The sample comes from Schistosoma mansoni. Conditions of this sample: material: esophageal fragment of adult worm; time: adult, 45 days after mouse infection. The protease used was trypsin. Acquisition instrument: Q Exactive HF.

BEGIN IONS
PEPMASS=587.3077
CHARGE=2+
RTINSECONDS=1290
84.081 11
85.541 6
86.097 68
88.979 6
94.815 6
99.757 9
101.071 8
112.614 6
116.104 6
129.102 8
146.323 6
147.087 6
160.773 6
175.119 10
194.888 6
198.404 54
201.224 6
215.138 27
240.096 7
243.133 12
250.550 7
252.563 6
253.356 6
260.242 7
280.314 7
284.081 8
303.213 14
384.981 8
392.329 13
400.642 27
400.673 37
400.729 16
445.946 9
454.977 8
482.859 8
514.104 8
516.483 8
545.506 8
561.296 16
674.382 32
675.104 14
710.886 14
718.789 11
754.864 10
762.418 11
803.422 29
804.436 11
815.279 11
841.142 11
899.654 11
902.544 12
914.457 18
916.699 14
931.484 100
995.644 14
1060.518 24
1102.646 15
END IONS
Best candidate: IEQELEEKR (99%)
Elemental formula: C49H84N14O19; Monoisotopic mass: 1172.6037 Da; Error: -2.4 ppm; Explained intensity: 43%; Bond coverage: 7 of 8; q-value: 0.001; Source protein: ANK_REP_REGION domain-containing protein (A0A3Q0KJ74); Protein positions: 658-666; Taxon: Schistosoma mansoni; Residues whose order the peaks leave open: none
Peak identities: 84.081 (imm. K-NH3); 86.097 (imm. L/I); 101.071 (imm. Q); 175.119 (y1+); 215.138 (a2+); 243.133 (b2+); 303.213 (y2+); 561.296 (y4+); 674.382 (y5+); 803.422 (y6+); 914.457 (y7-NH3+); 931.484 (y7+); 1060.518 (y8+)